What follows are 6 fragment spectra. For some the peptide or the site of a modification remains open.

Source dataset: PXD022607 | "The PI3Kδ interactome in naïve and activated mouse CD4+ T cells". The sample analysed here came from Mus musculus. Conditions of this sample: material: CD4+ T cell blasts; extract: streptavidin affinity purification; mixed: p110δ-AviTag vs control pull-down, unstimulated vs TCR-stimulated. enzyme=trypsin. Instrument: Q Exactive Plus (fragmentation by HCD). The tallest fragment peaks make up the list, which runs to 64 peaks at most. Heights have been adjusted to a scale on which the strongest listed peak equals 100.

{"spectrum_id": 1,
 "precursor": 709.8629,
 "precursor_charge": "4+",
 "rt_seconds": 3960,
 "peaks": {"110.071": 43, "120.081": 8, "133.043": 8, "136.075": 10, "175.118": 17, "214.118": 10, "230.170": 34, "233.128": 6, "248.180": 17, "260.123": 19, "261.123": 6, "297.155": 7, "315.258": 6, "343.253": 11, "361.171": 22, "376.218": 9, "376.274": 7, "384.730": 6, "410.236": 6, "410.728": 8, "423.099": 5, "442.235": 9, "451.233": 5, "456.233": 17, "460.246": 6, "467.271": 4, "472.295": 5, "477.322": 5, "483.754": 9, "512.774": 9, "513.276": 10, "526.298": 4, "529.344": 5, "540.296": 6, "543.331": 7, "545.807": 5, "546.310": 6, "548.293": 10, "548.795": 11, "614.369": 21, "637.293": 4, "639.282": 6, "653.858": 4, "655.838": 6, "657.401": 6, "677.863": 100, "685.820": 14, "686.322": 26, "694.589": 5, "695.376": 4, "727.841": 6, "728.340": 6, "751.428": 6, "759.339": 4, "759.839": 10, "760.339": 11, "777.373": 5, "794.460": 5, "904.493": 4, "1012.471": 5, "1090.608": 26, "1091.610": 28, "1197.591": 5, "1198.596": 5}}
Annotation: y1 (175.118), y4 (529.344), y5 (657.401), y6 (794.460), y9 (1090.608), y9^2+ (545.807), b1 (343.253), b2 (472.295), b3 (543.331), b4 (614.369), b5 (751.428), b5^2+ (376.218), b6^2+ (456.233), b7^2+ (512.774), b8^2+ (548.293), b10^2+ (685.820), b11^2+ (759.339), a1 (315.258), int PAQ (297.155), int IPAQ (410.236), int C(+57.02)DM(+15.99) (423.099), immonium H (110.071), immonium C(cam) (133.043), tag ion (230.170), b7^2+ isotope (513.276), y9^2+ isotope (546.310), b8^2+ isotope (548.795), b10^2+ isotope (686.322), b11^2+ isotope (759.839), b11^2+ 2nd isotope (760.339), y9 isotope (1091.610)
Proposed peptides:
1. (+229.16)-IEAAHC(+57.02)LAC(+57.02)DM(+15.99)LIPAQHQLLQR selected as M+3	probable
Formula: C118[13C]4H202N35[15N]O35S3 | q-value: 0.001 | Measured neutral mass: 2835.422 Da (M+3 peak)

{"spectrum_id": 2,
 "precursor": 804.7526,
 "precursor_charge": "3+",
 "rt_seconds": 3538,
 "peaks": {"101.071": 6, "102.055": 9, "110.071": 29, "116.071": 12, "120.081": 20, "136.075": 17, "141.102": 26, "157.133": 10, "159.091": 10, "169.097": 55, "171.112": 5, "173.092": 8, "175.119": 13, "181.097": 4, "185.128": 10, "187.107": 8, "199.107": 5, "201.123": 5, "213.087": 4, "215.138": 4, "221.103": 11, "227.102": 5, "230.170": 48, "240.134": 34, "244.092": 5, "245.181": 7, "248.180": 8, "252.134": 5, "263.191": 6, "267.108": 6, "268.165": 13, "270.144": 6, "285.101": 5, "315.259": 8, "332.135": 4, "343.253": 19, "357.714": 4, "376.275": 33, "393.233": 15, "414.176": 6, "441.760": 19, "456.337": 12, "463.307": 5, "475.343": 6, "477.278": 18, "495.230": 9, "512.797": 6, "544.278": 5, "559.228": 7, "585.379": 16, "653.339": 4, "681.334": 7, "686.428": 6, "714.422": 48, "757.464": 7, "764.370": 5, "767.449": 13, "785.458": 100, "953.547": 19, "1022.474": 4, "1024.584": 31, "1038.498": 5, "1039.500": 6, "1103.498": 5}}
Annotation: b1 (343.253), b2 (456.337), b3 (585.379), b4 (714.422), b5 (785.458), b7 (953.547), b8 (1024.584), b5-18 (767.449), a1 (315.259), a4 (686.428), a5 (757.464), int APA (240.134), int ATP-18 (252.134), int PAV (268.165), int ATP (270.144), int FEH (414.176), int PAVFE (544.278), int PAVFEH (681.334), immonium Q (101.071), immonium E (102.055), immonium H (110.071), immonium F (120.081), tag ion (230.170)
Proposed peptides:
1. (+229.16)-IIEEAPAAIATPAVFEHM(+15.99)EQ	probable
Formula: C105[13C]4H171N24[15N]O34S | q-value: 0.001 | Measured neutral mass: 2411.236 Da

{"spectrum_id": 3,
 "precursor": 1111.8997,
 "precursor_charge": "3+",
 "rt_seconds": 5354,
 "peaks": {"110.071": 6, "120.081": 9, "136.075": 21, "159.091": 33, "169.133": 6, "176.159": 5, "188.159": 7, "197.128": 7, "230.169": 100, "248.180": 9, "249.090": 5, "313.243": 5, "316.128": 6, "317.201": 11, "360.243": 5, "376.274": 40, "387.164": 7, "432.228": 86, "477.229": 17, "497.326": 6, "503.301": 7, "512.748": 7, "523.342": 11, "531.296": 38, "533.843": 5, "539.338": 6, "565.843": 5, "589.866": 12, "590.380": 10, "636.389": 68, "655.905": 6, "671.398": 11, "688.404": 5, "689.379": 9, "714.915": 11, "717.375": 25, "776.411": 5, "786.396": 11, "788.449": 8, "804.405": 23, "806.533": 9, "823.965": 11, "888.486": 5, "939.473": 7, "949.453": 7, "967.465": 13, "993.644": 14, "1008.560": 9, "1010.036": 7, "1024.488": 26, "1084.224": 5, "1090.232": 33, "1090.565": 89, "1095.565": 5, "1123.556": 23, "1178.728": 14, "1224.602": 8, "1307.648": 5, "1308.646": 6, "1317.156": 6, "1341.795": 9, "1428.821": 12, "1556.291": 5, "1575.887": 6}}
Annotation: y1 (376.274), y2 (539.338), y3 (636.389), y4 (993.644), y4^2+ (497.326), y6 (1178.728), y6^2+ (589.866), y7 (1341.795), y7^2+ (671.398), y8 (1428.821), y8^2+ (714.915), y9 (1575.887), y9^2+ (788.449), y10^2+ (823.965), y11^2+ (888.486), b1 (317.201), b2 (432.228), b3 (531.296), b4 (717.375), b5 (804.405), b6 (967.465), b7 (1024.488), b8 (1123.556), b9 (1224.602), b5-18 (786.396), b6-18 (949.453), b10-64 (1307.648), a3 (503.301), a4 (689.379), a5 (776.411), a6 (939.473), a8 (1095.565), prec-64^3+ (1090.232), int TM(+15.99) (249.090), int WE (316.128), int WEA (387.164), immonium F (120.081), immonium Y (136.075), immonium W (159.091), tag ion (230.169), prec-64^3+ isotope (1090.565), b10-64 isotope (1308.646)
Proposed peptides:
1. (+229.16)-SDVWSYGVTM(+15.99)WEAFSYGQK(+229.16)PYK(+229.16) selected as M+1	favoured
2. (+229.16)-SDVWSYGVTMW(+15.99)EAFSYGQK(+229.16)PYK(+229.16) selected as M+1	outside chance
These differ only in where the modification sits.
Measured neutral mass: 3332.677 Da (M+1 peak)

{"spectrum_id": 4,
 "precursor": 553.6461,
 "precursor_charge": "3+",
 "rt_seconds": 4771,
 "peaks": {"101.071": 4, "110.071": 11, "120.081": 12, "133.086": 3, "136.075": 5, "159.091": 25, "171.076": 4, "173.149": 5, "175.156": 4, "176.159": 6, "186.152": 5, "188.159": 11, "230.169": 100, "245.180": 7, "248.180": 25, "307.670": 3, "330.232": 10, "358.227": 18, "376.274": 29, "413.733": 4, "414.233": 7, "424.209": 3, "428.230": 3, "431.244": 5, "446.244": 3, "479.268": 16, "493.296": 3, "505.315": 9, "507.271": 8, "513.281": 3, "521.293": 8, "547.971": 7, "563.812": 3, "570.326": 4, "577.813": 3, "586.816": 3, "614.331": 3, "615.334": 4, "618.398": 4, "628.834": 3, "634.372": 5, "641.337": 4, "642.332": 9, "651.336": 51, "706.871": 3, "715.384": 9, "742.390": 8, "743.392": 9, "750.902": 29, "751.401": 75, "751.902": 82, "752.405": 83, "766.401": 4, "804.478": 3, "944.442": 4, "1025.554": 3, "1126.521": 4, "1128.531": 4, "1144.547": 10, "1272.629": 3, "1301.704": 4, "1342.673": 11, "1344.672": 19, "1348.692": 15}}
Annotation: none made
Proposed peptides: no reliable match
Measured neutral mass: 1657.916 Da

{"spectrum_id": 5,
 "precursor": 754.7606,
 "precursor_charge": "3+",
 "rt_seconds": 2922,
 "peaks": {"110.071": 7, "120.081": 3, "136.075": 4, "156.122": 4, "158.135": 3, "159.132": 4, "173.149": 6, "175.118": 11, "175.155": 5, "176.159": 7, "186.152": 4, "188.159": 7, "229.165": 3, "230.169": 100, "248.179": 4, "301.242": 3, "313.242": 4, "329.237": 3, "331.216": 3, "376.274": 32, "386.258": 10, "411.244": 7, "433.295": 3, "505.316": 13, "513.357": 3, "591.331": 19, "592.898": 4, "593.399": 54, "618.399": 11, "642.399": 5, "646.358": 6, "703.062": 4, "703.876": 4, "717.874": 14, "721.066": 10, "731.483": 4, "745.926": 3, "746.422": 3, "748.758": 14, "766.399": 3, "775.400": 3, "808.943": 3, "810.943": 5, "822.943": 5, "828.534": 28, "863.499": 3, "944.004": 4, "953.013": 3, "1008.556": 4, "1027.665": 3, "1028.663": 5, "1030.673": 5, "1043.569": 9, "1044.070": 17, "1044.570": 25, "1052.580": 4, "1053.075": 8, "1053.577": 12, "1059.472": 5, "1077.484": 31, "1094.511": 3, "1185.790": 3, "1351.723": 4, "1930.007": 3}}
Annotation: y1 (376.274), y2 (505.316), y3 (618.399), y4 (731.483), y5 (828.534), y6 (1185.790), y6^2+ (593.399), y9^2+ (810.943), b2 (513.357), b3 (642.399), b6 (1077.484), b7^2+ (717.874), b8^2+ (766.399), b9^2+ (822.943), b11^2+ (944.004), b2-18^2+ (248.179), b6-18 (1059.472), prec-18^3+ (748.758), tag ion (230.169)
Proposed peptides:
1. (+229.16)-LK(+42.01)EC(+57.02)C(+57.02)DK(+229.16)PLLEK(+229.16)	probable
Formula: C91[13C]12H175N20[15N]3O28S2 | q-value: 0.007 | Measured neutral mass: 2261.260 Da

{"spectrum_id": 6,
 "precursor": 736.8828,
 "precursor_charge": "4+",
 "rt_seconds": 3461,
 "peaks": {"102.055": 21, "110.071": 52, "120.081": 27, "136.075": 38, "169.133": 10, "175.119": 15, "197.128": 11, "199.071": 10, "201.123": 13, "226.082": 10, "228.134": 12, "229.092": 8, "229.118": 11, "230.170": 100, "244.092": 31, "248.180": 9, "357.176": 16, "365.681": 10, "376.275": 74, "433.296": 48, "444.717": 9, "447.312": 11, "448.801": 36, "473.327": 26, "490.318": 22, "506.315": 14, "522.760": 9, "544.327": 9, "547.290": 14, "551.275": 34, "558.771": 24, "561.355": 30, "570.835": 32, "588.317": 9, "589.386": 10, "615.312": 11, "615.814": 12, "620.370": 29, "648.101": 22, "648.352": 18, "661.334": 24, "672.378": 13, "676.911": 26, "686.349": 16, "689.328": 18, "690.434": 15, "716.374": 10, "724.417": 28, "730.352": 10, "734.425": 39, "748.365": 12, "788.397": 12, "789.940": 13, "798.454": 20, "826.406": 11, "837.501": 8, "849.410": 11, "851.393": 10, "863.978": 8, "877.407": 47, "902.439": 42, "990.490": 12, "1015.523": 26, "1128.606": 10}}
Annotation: y1 (376.275), y3^2+ (448.801), y4^2+ (506.315), y5^2+ (570.835), y6^2+ (620.370), y7^2+ (676.911), y8^2+ (734.425), y9^2+ (798.454), y10^2+ (863.978), b3 (547.290), b4 (661.334), b5 (748.365), b6 (877.407), b7 (990.490), y9-17^2+ (789.940), b5-18 (730.352), a6 (849.410), int ELN (357.176), immonium E (102.055), immonium Y (136.075), tag ion (230.170)
Proposed peptides:
1. (+229.16)-TSQ(+0.98)NSELNNMQDLVEDYK(+229.16)K(+229.16)	probable
2. (+229.16)-TSQN(+0.98)SELNNMQDLVEDYK(+229.16)K(+229.16)	outside chance
These differ only in where the modification sits.
Formula: C117[13C]12H209N28[15N]3O44S | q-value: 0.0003 | Measured neutral mass: 2943.502 Da